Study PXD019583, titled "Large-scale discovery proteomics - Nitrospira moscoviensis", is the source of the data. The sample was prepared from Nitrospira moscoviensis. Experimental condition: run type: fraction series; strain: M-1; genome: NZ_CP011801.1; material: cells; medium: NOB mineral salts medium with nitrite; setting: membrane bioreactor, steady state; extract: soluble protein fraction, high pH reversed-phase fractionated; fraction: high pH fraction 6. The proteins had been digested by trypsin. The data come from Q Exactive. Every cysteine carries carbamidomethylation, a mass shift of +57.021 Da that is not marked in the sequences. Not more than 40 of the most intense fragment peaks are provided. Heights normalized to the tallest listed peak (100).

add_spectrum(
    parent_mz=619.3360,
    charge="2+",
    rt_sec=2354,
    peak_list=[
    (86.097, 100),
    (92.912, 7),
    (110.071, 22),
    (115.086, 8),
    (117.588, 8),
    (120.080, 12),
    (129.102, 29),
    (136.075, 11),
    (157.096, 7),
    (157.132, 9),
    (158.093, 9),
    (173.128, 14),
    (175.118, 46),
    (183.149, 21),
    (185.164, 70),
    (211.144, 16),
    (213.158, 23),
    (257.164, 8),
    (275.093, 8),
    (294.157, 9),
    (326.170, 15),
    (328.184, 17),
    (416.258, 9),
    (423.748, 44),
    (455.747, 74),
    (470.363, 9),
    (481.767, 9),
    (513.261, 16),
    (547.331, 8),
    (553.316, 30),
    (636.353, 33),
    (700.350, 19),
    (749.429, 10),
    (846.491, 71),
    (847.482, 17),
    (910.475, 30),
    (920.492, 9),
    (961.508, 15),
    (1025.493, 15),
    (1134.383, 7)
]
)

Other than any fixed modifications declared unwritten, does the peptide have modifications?
Yes, the peptide carries oxidation on M6.

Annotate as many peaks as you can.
{"175.118": "y1 +R", "416.258": "y3 +QL", "553.316": "y4 +H", "700.350": "y5 +M(ox)", "455.747": "y7(2+) +PL", "513.261": "y8(2+) +D", "213.158": "b2 +VL", "328.184": "b3 +D", "158.093": "y1-NH3", "636.353": "y5-CH4SO", "846.491": "y7-CH4SO", "423.748": "y7-CH4SO(2+)", "961.508": "y8-CH4SO", "185.164": "a2", "183.149": "int PL-CO", "211.144": "int PL", "326.170": "int LDP", "86.097": "imm. L/I", "110.071": "imm. H"}

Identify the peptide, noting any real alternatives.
{"VLDPLM(ox)HQLR": "99%"}

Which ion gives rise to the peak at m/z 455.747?
The ion y7(2+) gives the peak at m/z 455.747; it corresponds to the last 7 residues (PLMHQLR), charge 2+.